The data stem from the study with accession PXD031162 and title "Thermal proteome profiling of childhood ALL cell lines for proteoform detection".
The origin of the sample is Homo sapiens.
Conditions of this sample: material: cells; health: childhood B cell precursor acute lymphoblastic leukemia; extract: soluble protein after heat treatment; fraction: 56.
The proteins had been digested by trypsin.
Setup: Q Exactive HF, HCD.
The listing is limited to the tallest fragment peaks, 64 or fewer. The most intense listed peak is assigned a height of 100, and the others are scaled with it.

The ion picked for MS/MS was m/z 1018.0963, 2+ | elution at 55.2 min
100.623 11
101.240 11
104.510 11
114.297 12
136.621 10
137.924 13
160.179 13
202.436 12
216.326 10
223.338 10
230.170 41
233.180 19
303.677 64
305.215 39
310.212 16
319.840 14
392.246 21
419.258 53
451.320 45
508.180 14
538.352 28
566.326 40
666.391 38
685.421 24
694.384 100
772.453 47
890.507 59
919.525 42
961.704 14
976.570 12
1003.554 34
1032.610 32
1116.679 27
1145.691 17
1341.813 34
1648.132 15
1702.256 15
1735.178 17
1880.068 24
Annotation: y1 +K(+304.21) = 451.320 | y2 +S = 538.352 | y3 +F = 685.421 | y4 +S = 772.453 | y5 +F = 919.525 | y6 +I = 1032.610 | y7 +I = 1145.691 | y9 +PV = 1341.813 | b1 +(+304.21)-N = 419.258 | b2 +F = 566.326 | b3 +Q = 694.384 | b5 +PV = 890.507 | b7 +II = 1116.679 | a3 = 666.391 | int PVI = 310.212 | intact tag = 305.215
Candidate: (+304.21)-NFQPVIIFSFSK(+304.21) (confidence 0.99)
Modified residues: a TMTpro tag on the N-terminus and a TMTpro tag on K12
Chemical formula: C86[13C]14H153N17[15N]4O23
Calculated monoisotopic mass: 2034.1799 Da
Mass error: -0.9 ppm
Intensity explained: 61%
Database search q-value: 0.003
Protein match: Exosome RNA helicase MTR4 (MTREX, P42285)
Protein's organism: Homo sapiens
Observed mass: 2034.178 Da
Order not fixed by the main ion series: P4-V5